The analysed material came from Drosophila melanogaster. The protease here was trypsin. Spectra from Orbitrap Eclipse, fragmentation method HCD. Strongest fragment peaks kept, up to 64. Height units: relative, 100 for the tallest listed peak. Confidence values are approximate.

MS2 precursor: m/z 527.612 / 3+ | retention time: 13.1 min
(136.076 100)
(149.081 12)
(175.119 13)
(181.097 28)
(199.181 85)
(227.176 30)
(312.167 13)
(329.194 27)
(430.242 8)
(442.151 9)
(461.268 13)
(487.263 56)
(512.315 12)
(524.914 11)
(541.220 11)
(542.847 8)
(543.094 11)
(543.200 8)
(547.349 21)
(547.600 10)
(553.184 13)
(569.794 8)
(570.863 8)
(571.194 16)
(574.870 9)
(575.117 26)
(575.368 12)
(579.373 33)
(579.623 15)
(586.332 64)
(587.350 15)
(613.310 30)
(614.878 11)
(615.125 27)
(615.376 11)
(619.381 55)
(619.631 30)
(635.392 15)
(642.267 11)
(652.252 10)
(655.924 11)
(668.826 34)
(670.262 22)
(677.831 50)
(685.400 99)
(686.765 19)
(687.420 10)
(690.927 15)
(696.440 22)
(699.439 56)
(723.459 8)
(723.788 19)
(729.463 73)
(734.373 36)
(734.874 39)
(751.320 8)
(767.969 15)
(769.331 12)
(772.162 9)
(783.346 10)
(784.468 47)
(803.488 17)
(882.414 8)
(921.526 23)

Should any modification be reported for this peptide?
Yes - carbamidomethylation on C6.

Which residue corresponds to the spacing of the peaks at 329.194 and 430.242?
Measured gap 101.048 versus residue mass 101.048: a match to threonine (T).

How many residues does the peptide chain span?
15 residues long.

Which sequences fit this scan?
ILESGC[+57.0215]HVVVGTPGR (99%)

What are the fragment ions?
685.40 is y7+ | 199.18 is a2+ | 586.33 is y6+ | 487.26 is y5+ | 677.83 is y13++ | 784.47 is y8+ | 734.87 is y14++ iso1 | 734.37 is y14++ | 668.83 is y13-H2O++ | 227.18 is b2+ | 613.31 is y12++ | 329.19 is y3+ | 921.53 is y9+ | 175.12 is y1+ | 461.27 is y9++ | 312.17 is y3-NH3+ | 442.15 is internal SGC[+57.0215]H | 569.79 is y11++ | 430.24 is y4+

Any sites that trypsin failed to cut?
No, none.

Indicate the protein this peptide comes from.
Eukaryotic initiation factor 4A (eIF4A, Q02748), residues 144 to 158 (not unique: other genes encoding it, 1).

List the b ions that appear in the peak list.
b2.